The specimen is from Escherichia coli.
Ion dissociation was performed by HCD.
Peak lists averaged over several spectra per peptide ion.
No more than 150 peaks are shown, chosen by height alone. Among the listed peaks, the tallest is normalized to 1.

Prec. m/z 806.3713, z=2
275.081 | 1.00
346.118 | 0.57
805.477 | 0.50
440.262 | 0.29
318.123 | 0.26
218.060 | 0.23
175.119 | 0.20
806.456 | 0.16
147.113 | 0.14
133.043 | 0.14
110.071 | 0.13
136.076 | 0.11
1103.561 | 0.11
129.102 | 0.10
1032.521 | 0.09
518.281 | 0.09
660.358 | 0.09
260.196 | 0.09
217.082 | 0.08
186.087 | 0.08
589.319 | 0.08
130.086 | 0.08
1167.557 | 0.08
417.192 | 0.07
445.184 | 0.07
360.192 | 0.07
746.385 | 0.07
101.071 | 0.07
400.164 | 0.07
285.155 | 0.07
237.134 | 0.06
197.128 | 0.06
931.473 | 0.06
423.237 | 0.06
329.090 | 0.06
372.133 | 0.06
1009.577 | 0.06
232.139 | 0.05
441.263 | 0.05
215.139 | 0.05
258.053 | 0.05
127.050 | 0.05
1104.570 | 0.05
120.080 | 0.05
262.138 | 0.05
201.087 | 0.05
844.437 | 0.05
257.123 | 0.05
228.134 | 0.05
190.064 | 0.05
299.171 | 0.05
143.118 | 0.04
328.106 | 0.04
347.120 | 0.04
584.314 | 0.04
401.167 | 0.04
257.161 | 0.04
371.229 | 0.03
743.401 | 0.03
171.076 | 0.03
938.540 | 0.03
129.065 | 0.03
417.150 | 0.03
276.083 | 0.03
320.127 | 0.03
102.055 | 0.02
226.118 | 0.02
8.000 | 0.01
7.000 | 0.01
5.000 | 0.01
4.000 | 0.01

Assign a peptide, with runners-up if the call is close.
C[Carbamidomethyl]GGAVATSTM[Oxidation]AAEEIK
Chance of being right: 0.99

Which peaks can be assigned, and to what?
147.113 y1 | 260.196 y2 | 518.281 y4 | 589.319 y5 | 660.358 y6 | 1167.557 y11 | 218.060 b2 | 275.081 b3 | 346.118 b4 | 445.184 b5 | 129.102 y1-H2O | 130.086 y1-NH3 | 371.229 y3-H2O | 743.401 y7-CH4SO | 844.437 y8-CH4SO | 931.473 y9-CH4SO | 1032.521 y10-CH4SO | 1103.561 y11-CH4SO | 328.106 b4-H2O | 133.043 a1 | 190.064 a2 | 318.123 a4 | 417.192 a5 | 101.071 GA-CO internal | 129.065 GA internal | 186.087 GGA internal | 201.087 AE internal | 228.134 GAV internal | 285.155 GGAV internal | 299.171 GAVA internal | 320.127 TM[Oxidation]A internal | 401.167 AAEE internal | 102.055 imm(E) | 276.083 b3 isotope | 347.120 b4 isotope | 1104.570 y11-CH4SO isotope

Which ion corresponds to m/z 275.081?
Assignment for m/z 275.081: b3, i.e. the first 3 residues (CGG), charge 1+.

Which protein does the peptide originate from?
PTS system galactitol-specific EIIB component (gatB, P37188), residues 9 to 24.

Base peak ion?
m/z 275.081 = b3; the first 3 residues (CGG), charge 1+.